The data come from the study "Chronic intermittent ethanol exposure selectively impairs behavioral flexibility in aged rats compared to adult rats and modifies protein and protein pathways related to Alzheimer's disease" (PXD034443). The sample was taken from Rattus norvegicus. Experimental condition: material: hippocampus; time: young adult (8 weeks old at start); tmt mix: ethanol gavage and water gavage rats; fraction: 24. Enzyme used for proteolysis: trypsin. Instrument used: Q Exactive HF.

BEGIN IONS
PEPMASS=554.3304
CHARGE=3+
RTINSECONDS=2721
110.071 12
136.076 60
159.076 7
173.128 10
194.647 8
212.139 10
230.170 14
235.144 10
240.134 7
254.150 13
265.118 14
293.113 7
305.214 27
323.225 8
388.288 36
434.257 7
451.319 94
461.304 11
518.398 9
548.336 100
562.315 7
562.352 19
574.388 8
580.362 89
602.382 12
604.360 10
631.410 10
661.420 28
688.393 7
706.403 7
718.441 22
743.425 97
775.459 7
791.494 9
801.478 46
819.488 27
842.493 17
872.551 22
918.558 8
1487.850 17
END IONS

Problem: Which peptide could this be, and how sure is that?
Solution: DK[+304.2071]LGTVYEK[+304.2071], 99%

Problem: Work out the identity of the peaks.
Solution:
548.336: b2
743.425: y3
451.319: y1
580.362: y2
136.076: imm Y
801.478: b5-H2O
661.420: b3
305.214: tag ion
819.488: b5
718.441: b4
562.352: y2-H2O
842.493: y4
265.118: int YE-CO
791.494: a5
918.558: b6
159.076: int GT
293.113: int YE

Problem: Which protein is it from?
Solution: Heat shock 70 kDa protein 4L (Hspa4l, F7F2F3), residues 812 to 820.

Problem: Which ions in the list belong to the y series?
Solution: y1, y2, y3 and y4.

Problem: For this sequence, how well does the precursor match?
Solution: The m/z should be 554.3304 in theory, so the error is +0.1 ppm.

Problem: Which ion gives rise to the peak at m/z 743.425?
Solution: m/z 743.425, ion y3, the last 3 residues (YEK), charge 1+.